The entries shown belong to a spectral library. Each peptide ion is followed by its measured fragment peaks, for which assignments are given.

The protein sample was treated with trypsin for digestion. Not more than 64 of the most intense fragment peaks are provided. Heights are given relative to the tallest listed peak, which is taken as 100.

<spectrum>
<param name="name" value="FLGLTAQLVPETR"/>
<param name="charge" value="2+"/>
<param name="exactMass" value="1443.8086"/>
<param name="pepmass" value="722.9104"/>
<moz>101.070 110.071 120.081 129.099 136.076 147.113 159.089 173.121 175.119 185.108 201.121 209.103 216.098 230.098 233.165 260.197 261.154 276.168 318.182 375.221 451.276 463.218 502.262 513.253 522.287 531.259 538.289 541.251 549.270 552.286 559.253 566.287 569.239 577.264 584.294 587.249 594.275 601.325 605.259 612.287 623.276 630.299 633.254 651.263 658.293 676.325 688.388 694.351 712.467 714.420 729.357 800.409 807.439 842.473 913.511 930.521 986.474 1014.560 1058.594 1145.602 1184.668 1215.551 1279.587 1353.620</moz>
<i>9 10 25 24 8 12 10 15 11 9 49 9 15 14 20 24 9 8 19 8 9 20 32 7 11 18 8 24 13 8 52 26 14 58 26 51 17 21 82 27 37 27 100 76 21 10 24 64 9 15 29 34 19 19 26 16 29 39 8 18 27 19 15 14</i>
<ion>"imm(Q)" "" "imm(F)" "" "" "" "" "" "y1" "" "" "" "" "" "a2" "" "" "y2" "b3" "" "" "" "y4" "" "" "" "" "" "" "" "" "" "" "" "" "" "" "y5" "" "" "" "" "" "" "" "" "" "" "" "y6" "" "" "" "y7" "y8" "" "" "y9" "" "" "y11" "" "" ""</ion>
</spectrum>
Estimated confidence: 99%

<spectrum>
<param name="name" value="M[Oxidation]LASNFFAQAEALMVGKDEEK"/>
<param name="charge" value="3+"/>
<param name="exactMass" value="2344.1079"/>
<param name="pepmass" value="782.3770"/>
<moz>101.070 120.081 124.112 130.056 141.102 147.111 169.134 197.130 202.083 233.132 240.138 258.144 261.127 268.167 276.156 332.164 347.175 349.151 387.190 392.197 405.196 409.189 420.189 520.226 522.234 545.233 549.252 567.257 598.289 616.306 648.317 660.319 663.286 680.308 687.332 705.341 749.336 763.372 766.349 789.341 804.410 827.380 898.415 898.418 935.450 935.456 1026.469 1033.518 1048.534 1119.571 1230.607 1248.616 1319.651 1429.697 1447.713 1518.749 1665.818 1812.885 1926.930 1995.944 2013.958 2066.993 2084.994 2208.075</moz>
<i>8 32 5 10 5 9 34 12 10 100 8 6 59 12 9 34 5 12 5 5 5 5 9 13 5 7 12 7 13 9 9 6 5 17 6 67 5 8 6 5 45 12 11 6 61 7 6 7 37 45 6 42 53 13 27 53 41 18 11 6 30 8 34 7</i>
<ion>"imm(Q)" "imm(F)" "" "" "" "y1" "" "b2-CH4SO" "internal SN" "a2" "" "y2-H2O" "b2" "b3-CH4SO" "y2" "b3" "" "internal SNF" "y3-H2O" "" "y3" "internal NFF" "internal ASNF" "y4" "" "" "" "" "" "b6-CH4SO" "y5" "" "b6-NH3" "b6" "y6-H2O" "y6" "" "b7-CH4SO" "" "" "y7" "b7" "b8" "" "y8" "" "b9" "" "y9" "y10" "y11-H2O" "y11" "y12" "y13-H2O" "y13" "y14" "y15" "y16" "y17" "y18-H2O" "y18" "y19-H2O" "y19" ""</ion>
</spectrum>
Estimated confidence: 99%

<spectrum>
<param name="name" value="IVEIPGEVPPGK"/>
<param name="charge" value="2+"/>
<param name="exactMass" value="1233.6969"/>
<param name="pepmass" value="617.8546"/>
<moz>103.123 110.071 120.081 127.078 129.100 136.074 145.080 147.106 159.084 169.114 171.104 174.158 175.116 181.078 183.137 185.163 187.105 197.127 199.131 201.118 201.134 204.133 213.158 215.127 217.102 229.123 231.134 244.135 256.177 260.197 262.116 270.146 284.128 285.196 301.185 311.253 314.210 320.135 342.203 358.161 380.227 383.199 398.240 447.257 480.247 497.312 547.292 599.318 658.397 683.376 763.447 780.426 847.410 871.512 991.576 1022.553 1215.650</moz>
<i>7 5 13 2 43 5 3 11 2 3 6 11 5 2 3 48 5 8 4 4 3 2 49 10 2 9 2 10 14 2 3 7 6 4 9 5 3 2 48 2 6 10 100 4 6 6 5 11 15 7 6 89 3 3 4 11 5</i>
<ion>"" "" "" "" "" "" "" "" "" "" "" "" "" "" "" "a2" "y2-NH3" "internal VP" "" "" "" "y2" "b2" "" "" "" "" "" "" "" "" "" "" "" "y3" "" "a3" "" "b3" "" "y4-H2O" "" "y4" "y9²⁺" "internal PGEVP" "y5" "" "" "" "y7" "" "y8" "" "" "" "y10" ""</ion>
</spectrum>
Estimated confidence: 99%